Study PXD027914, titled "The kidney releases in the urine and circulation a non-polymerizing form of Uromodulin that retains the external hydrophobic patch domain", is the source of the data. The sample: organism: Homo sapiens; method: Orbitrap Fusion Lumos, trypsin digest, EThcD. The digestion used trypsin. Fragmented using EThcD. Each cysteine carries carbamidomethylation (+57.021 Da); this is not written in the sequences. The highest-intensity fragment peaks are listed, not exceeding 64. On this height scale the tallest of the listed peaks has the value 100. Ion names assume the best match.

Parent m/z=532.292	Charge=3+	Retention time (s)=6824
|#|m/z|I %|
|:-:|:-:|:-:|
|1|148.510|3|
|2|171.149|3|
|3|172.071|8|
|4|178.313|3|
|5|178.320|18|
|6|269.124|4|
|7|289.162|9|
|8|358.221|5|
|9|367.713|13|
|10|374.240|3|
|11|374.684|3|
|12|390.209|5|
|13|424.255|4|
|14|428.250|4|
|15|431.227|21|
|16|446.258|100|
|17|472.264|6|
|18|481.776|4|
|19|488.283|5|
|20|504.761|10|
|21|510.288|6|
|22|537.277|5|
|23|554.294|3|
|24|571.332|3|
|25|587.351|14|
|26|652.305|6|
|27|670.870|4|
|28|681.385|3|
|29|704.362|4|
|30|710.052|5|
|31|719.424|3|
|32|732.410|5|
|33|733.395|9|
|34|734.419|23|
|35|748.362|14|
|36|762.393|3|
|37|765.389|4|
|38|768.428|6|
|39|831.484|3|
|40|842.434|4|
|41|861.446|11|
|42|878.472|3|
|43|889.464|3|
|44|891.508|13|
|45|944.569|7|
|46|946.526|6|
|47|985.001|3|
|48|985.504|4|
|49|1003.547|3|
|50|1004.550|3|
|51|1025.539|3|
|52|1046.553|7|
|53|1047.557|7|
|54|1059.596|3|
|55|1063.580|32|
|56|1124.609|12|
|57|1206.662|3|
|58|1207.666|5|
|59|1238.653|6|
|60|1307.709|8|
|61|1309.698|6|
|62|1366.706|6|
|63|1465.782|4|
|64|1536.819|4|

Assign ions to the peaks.
374.240 [y4], 488.283 [y5], 587.351 [y6], 734.419 [y7], 367.713 [y7++], 424.255 [y8++], 358.221 [z4], 472.264 [z5], 571.332 [z6], 831.484 [z8], 944.569 [z9], 1059.596 [z10], 1206.662 [z11], 1307.709 [z12], 732.410 [z13++], 748.362 [b6], 374.684 [b6++], 861.446 [b7], 431.227 [b7++], 504.761 [b8++], 554.294 [b9++], 289.162 [c2], 390.209 [c3], 537.277 [c4], 652.305 [c5], 765.389 [c6], 878.472 [c7], 1025.539 [c8], 1124.609 [c9], 1238.653 [c10], 1309.698 [c11], 1366.706 [c12], 1465.782 [c13], 733.395 [c13++], 1207.666 [z11+H]

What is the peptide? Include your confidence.
* DRTFDLLFVNAGVK (confidence 0.99)